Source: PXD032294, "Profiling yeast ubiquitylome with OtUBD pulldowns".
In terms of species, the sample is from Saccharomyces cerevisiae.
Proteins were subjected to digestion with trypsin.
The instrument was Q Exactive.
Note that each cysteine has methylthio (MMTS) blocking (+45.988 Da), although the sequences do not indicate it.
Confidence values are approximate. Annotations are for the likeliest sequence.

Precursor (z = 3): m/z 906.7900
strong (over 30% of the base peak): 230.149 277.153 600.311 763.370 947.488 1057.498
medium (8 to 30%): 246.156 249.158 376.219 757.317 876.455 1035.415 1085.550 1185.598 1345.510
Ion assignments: 230.149 (internal TK), 246.156 (y2), 249.158 (a2), 277.153 (b2), 376.219 (b3), 600.311 (y5), 763.370 (y6), 876.455 (y7), 947.488 (y8), 1057.498 (y19++), 1185.598 (y10)
Peptide candidates:
- IYVTKPMVNESDGVTHALYPQEAR - 0.90
Chemical formula: C120H188N32O38S
Monoisotopic mass: 2717.3483 Da
Share of listed intensity explained: 87%
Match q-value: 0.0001
Source protein: DNA-directed RNA polymerase II subunit RPB2 (RPB2, P08518)
Position in protein: 95-118
Protein's organism: Saccharomyces cerevisiae
Stretches of unproven order: I1-Y2, T4-K5, P6-V14, T15-H16, P20-E22, A23-R24